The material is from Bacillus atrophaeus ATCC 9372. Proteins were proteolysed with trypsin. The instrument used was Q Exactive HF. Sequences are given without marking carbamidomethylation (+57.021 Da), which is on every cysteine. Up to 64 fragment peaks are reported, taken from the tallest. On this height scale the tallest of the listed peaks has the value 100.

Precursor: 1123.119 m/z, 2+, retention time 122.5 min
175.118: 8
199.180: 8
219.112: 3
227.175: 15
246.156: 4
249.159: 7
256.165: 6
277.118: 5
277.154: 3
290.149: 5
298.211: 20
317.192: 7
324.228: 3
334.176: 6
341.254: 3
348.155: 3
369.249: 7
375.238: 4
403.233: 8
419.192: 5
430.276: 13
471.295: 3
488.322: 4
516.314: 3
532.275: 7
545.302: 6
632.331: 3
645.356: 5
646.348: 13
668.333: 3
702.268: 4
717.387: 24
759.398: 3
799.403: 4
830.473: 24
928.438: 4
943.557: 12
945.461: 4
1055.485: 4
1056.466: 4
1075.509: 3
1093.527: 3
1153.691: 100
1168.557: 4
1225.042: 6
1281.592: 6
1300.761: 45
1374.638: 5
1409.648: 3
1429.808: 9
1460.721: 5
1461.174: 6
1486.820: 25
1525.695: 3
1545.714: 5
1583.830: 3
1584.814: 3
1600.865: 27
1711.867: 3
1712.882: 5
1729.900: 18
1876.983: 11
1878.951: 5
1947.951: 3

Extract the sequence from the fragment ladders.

The precursor ion (m/z 1123.119, charge 2+) has a neutral mass of 2244.223 Da.

Beginning at water plus a proton (19.018), read the y ions from the C-terminus:
y1 175.118: +156.100 = R
y2 246.156: +71.038 = A
y3 317.192: +71.036 = A
y4 430.276: +113.084 = L/I
y5 545.302: +115.026 = D
y6 646.348: +101.046 = T
y7 717.387: +71.039 = A
y8 830.473: +113.086 = L/I
y9 943.557: +113.084 = L/I
y11 1153.691: +210.134 = a mass that would fit L/I + P
y12 1300.761: +147.070 = F
y13 1429.808: +129.047 = E
y14 1486.820: +57.012 = G
y15 1600.865: +114.045 = N
y16 1729.900: +129.035 = E
y17 1876.983: +147.083 = F
The gap from the last y ion to the whole peptide (MH+) is 368.25, which corresponds to an unresolved gap

b-ion series, N-terminus onward, starting at 1.007 (a proton):
b2 227.175: +226.168 = a mass that would fit L/I + L/I
b3 298.211: +71.036 = A
b4 369.249: +71.038 = A
b5 516.314: +147.065 = F
b6 645.356: +129.042 = E
b7 759.398: +114.042 = N
b ion 945.461: +186.063 = a mass that would fit W, or A + D, or E + G

So far the sequence reads (226.168 Da)AAFENGEF(210.134 Da)LLATDLAAR, with masses in place of the unread parts. Mass does not tell L from I, so L stands for either.

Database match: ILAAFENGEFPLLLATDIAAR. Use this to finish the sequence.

226.168 = IL (calculated 226.168)
210.134 = PL (calculated 210.137)
Its calculated mass is 2244.215 Da, and the precursor gives 2244.223.

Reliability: 99%
Annotated peaks: 175.118 [y1]; 199.180 [a2]; 219.112 [int. AF]; 227.175 [b2]; 246.156 [y2]; 256.165 [int. LAA]; 277.118 [int. FE]; 290.149 [int. AAF]; 298.211 [b3]; 317.192 [y3]; 324.228 [int. PLL]; 341.254 [a4]; 348.155 [int. AFE]; 369.249 [b4]; 403.233 [int. LAAF]; 419.192 [int. AAFE]; 430.276 [y4]; 471.295 [int. FPLL]; 488.322 [a5]; 516.314 [b5]; 545.302 [y5]; 645.356 [b6]; 646.348 [y6]; 717.387 [y7]; 759.398 [b7]; 799.403 [b8-NH3]; 830.473 [y8]; 928.438 [b9-NH3]; 943.557 [y9]; 945.461 [b9]; 1075.509 [b10-NH3]; 1153.691 [y11]; 1300.761 [y12]; 1429.808 [y13]; 1486.820 [y14]; 1583.830 [y15-NH3]; 1600.865 [y15]; 1712.882 [y16-NH3]; 1729.900 [y16]; 1876.983 [y17]